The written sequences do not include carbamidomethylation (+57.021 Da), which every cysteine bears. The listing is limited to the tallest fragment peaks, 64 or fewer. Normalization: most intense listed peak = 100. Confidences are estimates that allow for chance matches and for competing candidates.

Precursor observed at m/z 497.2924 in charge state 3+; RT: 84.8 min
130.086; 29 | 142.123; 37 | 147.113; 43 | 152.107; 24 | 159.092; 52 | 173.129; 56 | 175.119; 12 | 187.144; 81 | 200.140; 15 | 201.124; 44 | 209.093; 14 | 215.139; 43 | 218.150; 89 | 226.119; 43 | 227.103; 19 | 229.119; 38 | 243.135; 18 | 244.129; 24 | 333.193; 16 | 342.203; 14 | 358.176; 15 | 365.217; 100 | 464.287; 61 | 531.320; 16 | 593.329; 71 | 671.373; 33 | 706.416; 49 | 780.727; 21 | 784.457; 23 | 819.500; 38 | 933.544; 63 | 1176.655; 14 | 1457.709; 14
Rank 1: LTVDKNLIEVFAK
Conf.: near certain, 99%
Modified residues: none
Matched intensity: 74%
Bonds covered: 11 of 12
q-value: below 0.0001
Measured neutral mass: 1488.855 Da
Order taken from the database: L1-T2
Peak annotations:
147.113  y1
218.150  y2
365.217  y3
464.287  y4
593.329  y5
706.416  y6
819.500  y7
933.544  y8
531.320  y9(2+)
1176.655  y10
215.139  b2
671.373  b6
784.457  b7
130.086  y1-17
200.140  y2-18
201.124  y2-17
187.144  a2
229.119  internal-EV
243.135  internal-IE
244.129  internal-DK
342.203  internal-IEV

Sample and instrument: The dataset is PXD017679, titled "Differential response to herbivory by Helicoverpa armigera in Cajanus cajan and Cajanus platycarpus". Sample from Cajanus cajan. Leaf proteomes of pod borer susceptible Cajanus cajan and resistant wild relative Cajanus platycarpus are compared after Helicoverpa armigera herbivory. The design likely includes control and herbivore-fed leaves at time points such as 96 h. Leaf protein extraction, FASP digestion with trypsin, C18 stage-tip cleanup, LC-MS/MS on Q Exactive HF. Conditions of this sample: material: leaf. Digestion enzyme: trypsin. Source instrument: Q Exactive HF.